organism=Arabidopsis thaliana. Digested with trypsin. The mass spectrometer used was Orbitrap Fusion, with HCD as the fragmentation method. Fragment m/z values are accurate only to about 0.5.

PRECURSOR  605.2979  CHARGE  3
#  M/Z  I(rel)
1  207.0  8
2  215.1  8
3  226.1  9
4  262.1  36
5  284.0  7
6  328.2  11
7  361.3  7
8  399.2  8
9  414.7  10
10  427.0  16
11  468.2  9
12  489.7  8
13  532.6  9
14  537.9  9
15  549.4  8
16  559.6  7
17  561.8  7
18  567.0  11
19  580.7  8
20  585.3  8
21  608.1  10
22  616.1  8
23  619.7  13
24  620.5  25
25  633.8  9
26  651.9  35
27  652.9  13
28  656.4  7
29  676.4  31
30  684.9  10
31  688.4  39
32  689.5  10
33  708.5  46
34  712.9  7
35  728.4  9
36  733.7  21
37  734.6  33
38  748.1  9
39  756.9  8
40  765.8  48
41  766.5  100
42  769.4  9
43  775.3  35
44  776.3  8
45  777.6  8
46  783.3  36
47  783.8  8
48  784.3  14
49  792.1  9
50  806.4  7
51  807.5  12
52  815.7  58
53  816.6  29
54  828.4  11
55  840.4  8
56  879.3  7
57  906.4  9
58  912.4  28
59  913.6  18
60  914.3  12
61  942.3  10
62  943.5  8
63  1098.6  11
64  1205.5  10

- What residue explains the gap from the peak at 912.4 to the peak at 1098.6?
  The spacing comes out at 186.2. That corresponds to tryptophan (W), residue mass 186.1.

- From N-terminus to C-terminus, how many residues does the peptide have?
  Residues: 16.

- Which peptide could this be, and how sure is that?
  ALVDLGM(ox)WHSPTEVDK
Confidence: firm, 99%

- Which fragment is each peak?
  y2 at 262.1, y3 at 361.3, b4 at 399.2, y11²⁺ at 651.9, y6 at 688.4, y6 13C at 689.5, y12²⁺ at 708.5, y13-H2O²⁺ at 756.9, y13²⁺ at 765.8, y7 at 775.3, y7 13C at 776.3, y14-H2O²⁺ at 806.4, y14²⁺ at 815.7, y8 at 912.4, y8 13C at 913.6, y9 at 1098.6, b11-H2O at 1205.5

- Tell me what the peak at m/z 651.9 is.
  m/z 651.9 is assigned as y11²⁺, that is, the last 11 residues (GMWHSPTEVDK), charge 2+.